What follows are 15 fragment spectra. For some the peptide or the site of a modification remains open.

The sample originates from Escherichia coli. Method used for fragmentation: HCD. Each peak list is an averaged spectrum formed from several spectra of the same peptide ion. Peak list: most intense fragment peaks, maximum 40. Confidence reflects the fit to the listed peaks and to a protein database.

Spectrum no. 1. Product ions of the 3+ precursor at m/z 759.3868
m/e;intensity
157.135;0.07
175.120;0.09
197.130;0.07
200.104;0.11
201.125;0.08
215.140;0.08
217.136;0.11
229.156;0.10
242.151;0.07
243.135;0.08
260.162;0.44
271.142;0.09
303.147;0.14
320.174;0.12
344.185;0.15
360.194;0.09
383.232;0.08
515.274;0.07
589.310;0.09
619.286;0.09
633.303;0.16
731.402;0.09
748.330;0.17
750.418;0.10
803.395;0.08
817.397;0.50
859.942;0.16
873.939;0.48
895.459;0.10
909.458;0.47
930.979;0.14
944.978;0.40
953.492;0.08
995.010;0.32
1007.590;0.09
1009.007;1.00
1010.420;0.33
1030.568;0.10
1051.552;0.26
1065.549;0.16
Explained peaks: {"y2 +LQ": 260.162, "b2 +YR": 320.174, "b5 +PTD": 633.303, "b6 +D": 748.330, "b8 +FD": 1010.420, "b10²⁺ +AR": 619.286, "b13²⁺ +WPL": 817.397, "b14²⁺ +I": 873.939, "b15²⁺ +A": 909.458, "b16²⁺ +A": 944.978, "b17²⁺ +Q": 1009.007, "b18²⁺ +L": 1065.549, "y2-H2O": 242.151, "y2-NH3": 243.135, "b2-NH3": 303.147, "AQ internal": 200.104, "AAQ internal": 271.142}
Suggested sequence: YRPTDDFDARWPLIAAQLQ [99%]
Protein match: Nucleoid occlusion factor SlmA (slmA, P0C093); Organism: Escherichia coli; Order taken from the database: Y1-R2, P3-D5, F7-D8, A9-R10, W11-L13

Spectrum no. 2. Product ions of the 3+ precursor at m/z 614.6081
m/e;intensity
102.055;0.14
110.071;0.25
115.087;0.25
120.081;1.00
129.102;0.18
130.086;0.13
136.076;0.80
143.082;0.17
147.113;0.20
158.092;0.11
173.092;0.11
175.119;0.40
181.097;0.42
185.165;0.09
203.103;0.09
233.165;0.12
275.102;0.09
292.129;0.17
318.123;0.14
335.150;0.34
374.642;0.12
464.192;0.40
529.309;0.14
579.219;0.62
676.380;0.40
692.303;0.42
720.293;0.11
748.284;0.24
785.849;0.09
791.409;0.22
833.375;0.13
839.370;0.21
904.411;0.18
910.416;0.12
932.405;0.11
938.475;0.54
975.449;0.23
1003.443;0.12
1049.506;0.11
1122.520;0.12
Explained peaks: {"y1 +R": 175.119, "y2 +C(+57.02)": 335.150, "y3 +E": 464.192, "y4 +D": 579.219, "y5 +I": 692.303, "y6 +F": 839.370, "y7 +A": 910.416, "y13²⁺": 785.849, "b2 +AA": 143.082, "b7": 748.284, "b9 +LA": 932.405, "b10 +A": 1003.443, "y1-NH3": 158.092, "y2-NH3": 318.123, "a2": 115.087, "a7": 720.293, "a9": 904.411, "a10": 975.449, "immonium E": 102.055, "immonium F": 120.081}
Suggested sequence: AAENNPELAAFIDEC(+57.02)R and a sodium ion in place of a proton (+21.982 Da), position not fixed by the fragments [99%]
Protein match: Leucine--tRNA ligase (leuS, P07813); Organism: Escherichia coli

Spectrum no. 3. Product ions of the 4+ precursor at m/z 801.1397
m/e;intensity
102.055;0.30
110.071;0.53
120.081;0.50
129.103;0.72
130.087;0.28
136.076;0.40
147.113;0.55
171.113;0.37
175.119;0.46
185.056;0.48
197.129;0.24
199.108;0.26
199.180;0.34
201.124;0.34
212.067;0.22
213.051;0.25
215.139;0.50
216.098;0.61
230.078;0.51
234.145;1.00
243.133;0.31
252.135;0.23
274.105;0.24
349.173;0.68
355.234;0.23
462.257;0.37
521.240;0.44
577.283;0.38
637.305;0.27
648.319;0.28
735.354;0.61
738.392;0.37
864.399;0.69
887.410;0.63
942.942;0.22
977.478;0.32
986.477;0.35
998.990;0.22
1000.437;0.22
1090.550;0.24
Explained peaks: {"y1 +K": 147.113, "y2 +S": 234.145, "y3 +D": 349.173, "y4 +I": 462.257, "y5 +D": 577.283, "y6 +A": 648.319, "y7 +S": 735.354, "y8 +E": 864.399, "y9 +L": 977.478, "b2 +DN": 230.078, "y1-H2O": 129.103, "y1-NH3": 130.087, "b2-H2O": 212.067, "b2-NH3": 213.051, "PT-CO internal": 171.113, "TL-H2O internal": 197.129, "PT internal": 199.108, "TL internal": 215.139, "LE internal": 243.133, "SAD internal": 274.105, "immonium E": 102.055, "immonium H": 110.071, "immonium F": 120.081}
Suggested sequence: DNPTALF(+31.99)HQLC(+57.02)EDRPATLLLESADIDSK [90%]
Order taken from the database: D1-N2, P3-L19

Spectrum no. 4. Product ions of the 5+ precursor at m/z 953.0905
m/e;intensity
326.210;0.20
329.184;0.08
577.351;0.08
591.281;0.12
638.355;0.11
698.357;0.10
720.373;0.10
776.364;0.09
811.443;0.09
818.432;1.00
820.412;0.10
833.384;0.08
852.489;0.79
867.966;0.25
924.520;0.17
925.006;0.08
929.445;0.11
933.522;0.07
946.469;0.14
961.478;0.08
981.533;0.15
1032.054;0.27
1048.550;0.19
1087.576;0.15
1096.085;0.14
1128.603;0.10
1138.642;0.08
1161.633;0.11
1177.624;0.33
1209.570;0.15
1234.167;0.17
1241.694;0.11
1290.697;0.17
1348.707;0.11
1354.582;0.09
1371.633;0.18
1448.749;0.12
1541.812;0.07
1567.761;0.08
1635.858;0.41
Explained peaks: {"y9": 1138.642, "y12²⁺ +GED": 720.373, "y14 +PV": 1635.858, "y14²⁺": 818.432, "y15²⁺ +V": 867.966, "y17²⁺ +NL": 981.533, "y18²⁺ +T": 1032.054, "y19²⁺ +Q": 1096.085, "y20²⁺ +Y": 1177.624, "y21²⁺ +L": 1234.167, "y22²⁺ +L": 1290.697, "b5": 591.281, "b7 +NA": 776.364, "b8 +G": 833.384, "b9 +L": 946.469, "b12 +FDY": 1371.633, "b14 +PV": 1567.761, "y19-NH3²⁺": 1087.576, "b9-NH3": 929.445, "TNL internal": 329.184}
Suggested sequence: YAENINAGLFDYPVLMAADILLYQTNLVPVGEDQKQHLELSR [90%]
Protein match: Tryptophan--tRNA ligase (trpS, P00954); Organism: Escherichia coli; Order taken from the database: Y1-I5, N6-A7, F10-Y12, P13-V14, L15-I20, N26-L27, P29-V30, G31-D33, Q34-R42

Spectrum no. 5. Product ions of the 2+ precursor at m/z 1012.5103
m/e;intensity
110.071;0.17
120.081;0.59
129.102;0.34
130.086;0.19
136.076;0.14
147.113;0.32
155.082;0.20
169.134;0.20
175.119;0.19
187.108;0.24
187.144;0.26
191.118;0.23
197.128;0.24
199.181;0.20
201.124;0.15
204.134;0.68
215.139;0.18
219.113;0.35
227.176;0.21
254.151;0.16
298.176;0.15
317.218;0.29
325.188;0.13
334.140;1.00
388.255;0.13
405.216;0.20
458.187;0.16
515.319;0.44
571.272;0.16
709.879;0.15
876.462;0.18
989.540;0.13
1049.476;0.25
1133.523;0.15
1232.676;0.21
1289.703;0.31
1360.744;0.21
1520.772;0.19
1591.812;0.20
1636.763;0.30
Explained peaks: {"y1 +K": 147.113, "y2 +G": 204.134, "y3 +L": 317.218, "y4 +A": 388.255, "y12": 1232.676, "y13 +G": 1289.703, "y14 +A": 1360.744, "y15 +C(+57.02)": 1520.772, "y16 +A": 1591.812, "b2 +FA": 219.113, "b3 +D": 334.140, "b16": 1636.763, "y1-H2O": 129.102, "y1-NH3": 130.086, "y2-NH3": 187.108, "a2": 191.118, "GP internal": 155.082, "LL-CO internal": 199.181, "LL internal": 227.176, "immonium F": 120.081}
Suggested sequence: FADVAC(+57.02)AGPLLAAELDALGK, carrying a sodium ion in place of a proton (+21.982 Da) at an undetermined site [99%]
Protein match: Phosphoglycerate kinase (pgk, P0A799); Organism: Escherichia coli

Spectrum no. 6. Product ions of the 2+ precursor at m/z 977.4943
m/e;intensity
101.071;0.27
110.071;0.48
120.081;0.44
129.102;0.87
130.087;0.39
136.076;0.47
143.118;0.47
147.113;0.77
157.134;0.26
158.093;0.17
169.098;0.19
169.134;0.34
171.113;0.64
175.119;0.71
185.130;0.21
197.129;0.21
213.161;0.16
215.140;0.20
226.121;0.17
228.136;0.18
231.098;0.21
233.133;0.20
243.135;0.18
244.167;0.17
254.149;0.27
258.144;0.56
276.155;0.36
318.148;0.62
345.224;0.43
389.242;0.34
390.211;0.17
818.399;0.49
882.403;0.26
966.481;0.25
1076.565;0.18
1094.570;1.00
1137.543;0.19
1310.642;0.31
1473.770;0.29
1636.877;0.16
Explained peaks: {"y1 +K": 147.113, "y2 +E": 276.155, "y3 +L": 389.242, "y10": 1094.570, "y12 +TD": 1310.642, "b2 +GL": 171.113, "b3 +M(+15.99)": 318.148, "y1-H2O": 129.102, "y1-NH3": 130.087, "y2-H2O": 258.144, "y10-H2O": 1076.565, "b3-CH4SO": 254.149, "a2": 143.118, "PA internal": 169.098, "VL internal": 213.161, "LE-CO internal": 215.140, "LN internal": 228.136, "LE internal": 243.135}
Suggested sequence: GLM(+15.99)LNVTDPASIESVLEK with a sodium ion in place of a proton (+21.982 Da) (unlocalised) [90%]
Protein match: 3-oxoacyl-[acyl-carrier-protein] reductase FabG (fabG, P0AEK2); Organism: Escherichia coli

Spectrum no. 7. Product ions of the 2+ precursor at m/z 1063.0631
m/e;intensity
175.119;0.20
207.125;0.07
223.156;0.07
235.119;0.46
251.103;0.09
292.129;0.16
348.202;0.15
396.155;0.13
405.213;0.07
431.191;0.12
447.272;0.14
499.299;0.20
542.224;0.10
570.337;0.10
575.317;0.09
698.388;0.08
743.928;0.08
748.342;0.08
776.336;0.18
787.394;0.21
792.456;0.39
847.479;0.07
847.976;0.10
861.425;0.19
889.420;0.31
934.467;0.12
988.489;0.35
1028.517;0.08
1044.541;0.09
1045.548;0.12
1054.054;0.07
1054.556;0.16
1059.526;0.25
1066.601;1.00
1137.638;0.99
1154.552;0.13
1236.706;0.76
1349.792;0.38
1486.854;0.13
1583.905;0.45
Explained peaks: {"y1 +R": 175.119, "y4 +PIN": 499.299, "y5 +A": 570.337, "y6 +Q": 698.388, "y10": 1066.601, "y11 +A": 1137.638, "y12 +V": 1236.706, "y13 +L": 1349.792, "y14 +H": 1486.854, "y14²⁺": 743.928, "y15 +P": 1583.905, "y15²⁺": 792.456, "b2 +YS": 251.103, "b4 +YQ": 542.224, "b6 +PH": 776.336, "b7 +L": 889.420, "b8 +V": 988.489, "b9 +A": 1059.526, "y16-H2O²⁺": 847.479, "y16-NH3²⁺": 847.976, "b3-H2O": 396.155, "a6": 748.342, "a7": 861.425, "parent-H2O²⁺": 1054.054, "parent-NH3²⁺": 1054.556, "PH-CO internal": 207.125, "PH internal": 235.119, "YQ internal": 292.129, "PHL internal": 348.202, "PHLV internal": 447.272}
Suggested sequence: YSYQPHLVAPSALQAPINR [99%]
Protein match: 2,4-dienoyl-CoA reductase [(2E)-enoyl-CoA-producing] (fadH, P42593); Organism: Escherichia coli; Order taken from the database: Y1-S2, Y3-Q4, P10-L13, P16-N18

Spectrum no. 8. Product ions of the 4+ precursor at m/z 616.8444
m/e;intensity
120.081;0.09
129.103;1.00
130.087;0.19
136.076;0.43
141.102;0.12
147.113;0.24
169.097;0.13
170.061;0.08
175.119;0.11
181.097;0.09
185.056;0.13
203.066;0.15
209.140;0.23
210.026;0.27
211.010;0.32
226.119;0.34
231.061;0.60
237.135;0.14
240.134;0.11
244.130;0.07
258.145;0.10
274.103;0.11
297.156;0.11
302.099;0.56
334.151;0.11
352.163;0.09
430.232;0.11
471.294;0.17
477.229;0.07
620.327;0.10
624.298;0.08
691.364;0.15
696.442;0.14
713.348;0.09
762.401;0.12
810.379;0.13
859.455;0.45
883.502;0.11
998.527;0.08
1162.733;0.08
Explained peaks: {"y1 +K": 147.113, "y4 +PVQ": 471.294, "y6 +PK": 696.442, "y10": 1162.733, "y1-H2O": 129.103, "y1-NH3": 130.087, "y2-NH3": 258.145, "ADS internal": 274.103, "PQA internal": 297.156, "immonium Y": 136.076}
Suggested sequence: YDKPQAADSTPKPQLKPKPVQK [60%] or other [40%]

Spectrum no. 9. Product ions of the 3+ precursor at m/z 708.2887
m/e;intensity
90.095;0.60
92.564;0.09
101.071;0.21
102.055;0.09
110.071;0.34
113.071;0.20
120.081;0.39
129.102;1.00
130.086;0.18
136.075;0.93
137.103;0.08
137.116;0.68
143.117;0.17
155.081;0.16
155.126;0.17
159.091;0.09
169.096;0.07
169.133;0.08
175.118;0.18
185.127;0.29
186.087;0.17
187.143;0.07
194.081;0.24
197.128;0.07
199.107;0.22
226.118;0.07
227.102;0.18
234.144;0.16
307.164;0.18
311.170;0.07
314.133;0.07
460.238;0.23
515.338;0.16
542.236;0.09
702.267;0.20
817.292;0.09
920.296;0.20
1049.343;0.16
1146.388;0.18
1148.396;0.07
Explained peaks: {"y1 +R": 175.118, "y4 +YTC": 542.236, "y5 +C(+57.02)": 702.267, "y6 +D": 817.292, "y7 +C": 920.296, "y8 +E": 1049.343, "y9 +P": 1146.388, "immonium E": 102.055, "immonium Y": 136.075}
Suggested sequence: YKSDTGPLDPECDC(+57.02)YTCR [90%]
Protein match: Queuine tRNA-ribosyltransferase (tgt, P0A847); Organism: Escherichia coli; Order taken from the database: Y1-D9, Y15-C17

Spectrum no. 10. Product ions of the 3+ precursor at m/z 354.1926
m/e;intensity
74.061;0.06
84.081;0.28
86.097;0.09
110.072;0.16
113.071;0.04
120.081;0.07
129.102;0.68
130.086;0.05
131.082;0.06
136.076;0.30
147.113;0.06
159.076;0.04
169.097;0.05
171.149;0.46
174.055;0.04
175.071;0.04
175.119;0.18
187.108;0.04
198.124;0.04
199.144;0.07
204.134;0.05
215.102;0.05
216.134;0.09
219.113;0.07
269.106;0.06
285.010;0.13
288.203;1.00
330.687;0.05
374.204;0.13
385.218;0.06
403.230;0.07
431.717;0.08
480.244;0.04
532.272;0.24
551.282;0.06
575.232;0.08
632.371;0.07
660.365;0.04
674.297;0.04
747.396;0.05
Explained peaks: {"y1 +R": 175.119, "y2 +I": 288.203, "y3 +D": 403.230, "y4 +E": 532.272, "y5 +K": 660.365, "y5²⁺": 330.687, "y6 +S": 747.396, "y6²⁺": 374.204, "y7²⁺ +N(+0.98)": 431.717, "b2 +VV": 199.144, "y3-H2O": 385.218, "a2": 171.149, "VN(+0.98)-CO internal": 187.108, "SK-H2O internal": 198.124, "VN(+0.98) internal": 215.102, "SK internal": 216.134, "immonium K-NH3": 84.081, "immonium L/I": 86.097}
Suggested sequence: VVN(+0.98)SKEDIR [99%]
Protein match: Succinate--CoA ligase [ADP-forming] subunit beta (sucC, P0A836); Organism: Escherichia coli; Order taken from the database: none

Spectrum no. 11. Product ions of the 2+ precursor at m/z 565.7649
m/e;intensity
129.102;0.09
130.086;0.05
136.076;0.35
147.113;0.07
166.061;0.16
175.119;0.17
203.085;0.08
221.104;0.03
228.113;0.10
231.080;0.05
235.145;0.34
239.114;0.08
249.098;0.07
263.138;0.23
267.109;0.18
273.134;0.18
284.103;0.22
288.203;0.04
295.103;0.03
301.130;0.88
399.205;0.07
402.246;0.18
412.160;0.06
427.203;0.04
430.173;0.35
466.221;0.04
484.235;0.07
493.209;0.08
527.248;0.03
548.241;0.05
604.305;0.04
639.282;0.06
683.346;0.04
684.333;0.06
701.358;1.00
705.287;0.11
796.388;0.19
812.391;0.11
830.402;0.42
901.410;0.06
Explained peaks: {"y1 +R": 175.119, "y2 +L": 288.203, "y3 +N": 402.246, "y5 +SD": 604.305, "y6 +P": 701.358, "y7 +E": 830.402, "y8²⁺ +H": 484.235, "b2 +YH": 301.130, "b3 +E": 430.173, "y6-H2O": 683.346, "y6-NH3": 684.333, "y7-H2O": 812.391, "b3-H2O": 412.160, "a2": 273.134, "HE-CO internal": 239.114, "HE-H2O internal": 249.098, "HE internal": 267.109, "PSDNL internal": 527.248, "immonium Y": 136.076}
Suggested sequence: YHEPSDNLR [99%]
Protein match: UDP-N-acetylmuramoyl-L-alanyl-D-glutamate--2,6-diaminopimelate ligase (murE, P22188); Organism: Escherichia coli; Order taken from the database: S5-D6

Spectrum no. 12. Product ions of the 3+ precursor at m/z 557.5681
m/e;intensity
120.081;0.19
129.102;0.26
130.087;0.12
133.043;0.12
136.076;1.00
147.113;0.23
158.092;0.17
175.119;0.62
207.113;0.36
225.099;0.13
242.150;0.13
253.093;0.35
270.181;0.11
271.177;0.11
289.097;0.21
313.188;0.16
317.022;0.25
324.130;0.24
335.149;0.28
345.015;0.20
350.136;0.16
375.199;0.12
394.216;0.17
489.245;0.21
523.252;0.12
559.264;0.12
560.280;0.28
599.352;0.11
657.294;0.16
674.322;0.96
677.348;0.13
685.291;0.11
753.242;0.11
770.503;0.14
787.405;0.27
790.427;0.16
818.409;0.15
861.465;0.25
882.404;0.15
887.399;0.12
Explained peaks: {"y1 +R": 175.119, "y3 +AE": 375.199, "y4 +N": 489.245, "y5 +A": 560.280, "y6 +N": 674.322, "y7 +I": 787.405, "y1-NH3": 158.092, "y6-NH3": 657.294, "C(+57.02)Q internal": 289.097, "immonium C(cam)": 133.043, "immonium Y": 136.076}
Suggested sequence: YDGEC(+57.02)QMINANAER [99%]
Protein match: 2',3'-cyclic-nucleotide 2'-phosphodiesterase/3'-nucleotidase (cpdB, P08331); Organism: Escherichia coli; Order taken from the database: Y1-M7, A12-E13

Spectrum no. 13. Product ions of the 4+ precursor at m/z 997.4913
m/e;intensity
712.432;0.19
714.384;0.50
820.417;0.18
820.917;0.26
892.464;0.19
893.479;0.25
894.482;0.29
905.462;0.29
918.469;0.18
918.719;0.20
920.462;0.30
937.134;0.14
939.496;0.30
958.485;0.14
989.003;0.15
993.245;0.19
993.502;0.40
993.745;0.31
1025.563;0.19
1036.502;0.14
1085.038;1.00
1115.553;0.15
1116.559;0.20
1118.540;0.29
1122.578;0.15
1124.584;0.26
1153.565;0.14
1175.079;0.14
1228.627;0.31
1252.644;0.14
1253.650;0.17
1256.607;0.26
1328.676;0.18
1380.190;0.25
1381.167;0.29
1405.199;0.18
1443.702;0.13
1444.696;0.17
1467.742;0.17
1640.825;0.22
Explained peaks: {"y16²⁺": 905.462, "y18²⁺ +FD": 1036.502, "y19²⁺ +P": 1085.038, "y20²⁺ +H": 1153.565, "y24²⁺": 1380.190, "y24³⁺": 920.462, "b9": 1115.553, "b10 +L": 1228.627, "b16²⁺": 958.485, "parent-NH3⁴⁺": 993.245, "parent-NH3⁴⁺ 13C": 993.502, "parent-NH3⁴⁺ 13C2": 993.745, "b9 13C": 1116.559}
Suggested sequence: WMGFTHLELLPINEHPFDGSWGYQPTGLYAPTRR [60%] or other [40%]

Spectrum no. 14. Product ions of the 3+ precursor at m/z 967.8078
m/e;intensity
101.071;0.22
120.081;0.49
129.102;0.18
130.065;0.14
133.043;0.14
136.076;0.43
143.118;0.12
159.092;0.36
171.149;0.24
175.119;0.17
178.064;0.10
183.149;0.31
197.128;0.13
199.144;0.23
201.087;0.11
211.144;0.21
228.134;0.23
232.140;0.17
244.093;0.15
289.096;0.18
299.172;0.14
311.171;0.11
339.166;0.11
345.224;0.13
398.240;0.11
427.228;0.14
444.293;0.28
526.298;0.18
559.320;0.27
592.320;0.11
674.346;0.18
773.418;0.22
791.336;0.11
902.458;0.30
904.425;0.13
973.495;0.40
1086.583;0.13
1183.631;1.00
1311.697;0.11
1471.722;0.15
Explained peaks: {"y1 +R": 175.119, "y2 +G": 232.140, "y3 +L": 345.224, "y4 +V": 444.293, "y5 +D": 559.320, "y6 +D": 674.346, "y7 +V": 773.418, "y8 +E": 902.458, "y9 +A": 973.495, "y10 +L": 1086.583, "y11 +P": 1183.631, "y11²⁺": 592.320, "y12 +Q": 1311.697, "y13 +C(+57.02)": 1471.722, "b2 +VV": 199.144, "b4 +AQ": 398.240, "b6 +GA": 526.298, "a2": 171.149, "PL-CO internal": 183.149, "AE internal": 201.087, "PL internal": 211.144, "C(+57.02)Q internal": 289.096, "VAQ internal": 299.172, "immonium Q": 101.071, "immonium C(cam)": 133.043, "immonium Y": 136.076, "immonium W": 159.092}
Suggested sequence: VVAQGAPYTWEN(+0.98)LC(+57.02)QPLAEVDDVLGR [99%]
Protein match: Oligopeptidase A (prlC, P27298); Organism: Escherichia coli; Order taken from the database: A3-Q4, G5-A6, P7-L13

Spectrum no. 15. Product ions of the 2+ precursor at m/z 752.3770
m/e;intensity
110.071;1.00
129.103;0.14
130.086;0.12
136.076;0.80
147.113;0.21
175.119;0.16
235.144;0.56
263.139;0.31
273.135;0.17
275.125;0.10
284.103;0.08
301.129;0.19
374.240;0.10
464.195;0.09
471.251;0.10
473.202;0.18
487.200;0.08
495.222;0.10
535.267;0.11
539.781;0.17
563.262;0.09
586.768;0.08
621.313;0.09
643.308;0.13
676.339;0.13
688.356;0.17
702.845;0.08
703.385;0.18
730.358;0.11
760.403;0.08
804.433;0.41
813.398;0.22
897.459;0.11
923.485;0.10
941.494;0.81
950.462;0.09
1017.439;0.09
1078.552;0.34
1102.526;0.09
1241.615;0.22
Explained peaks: {"y7": 703.385, "y8 +T": 804.433, "y9 +H": 941.494, "y9²⁺": 471.251, "y10 +H": 1078.552, "y10²⁺": 539.781, "y11 +Y": 1241.615, "y11²⁺": 621.313, "y12²⁺ +Y": 702.845, "b2 +VY": 263.139, "b4 +YH": 563.262, "y9-H2O": 923.485, "a2": 235.144, "a4": 535.267, "YH-CO internal": 273.135, "HH internal": 275.125, "YH internal": 301.129, "YYH internal": 464.195, "immonium H": 110.071, "immonium Y": 136.076}
Suggested sequence: VYYHHTGHIGGIK, carrying a sodium ion in place of a proton (+21.982 Da) at an undetermined site [99%]
Protein match: Large ribosomal subunit protein uL13 (rplM, P0AA10); Organism: Escherichia coli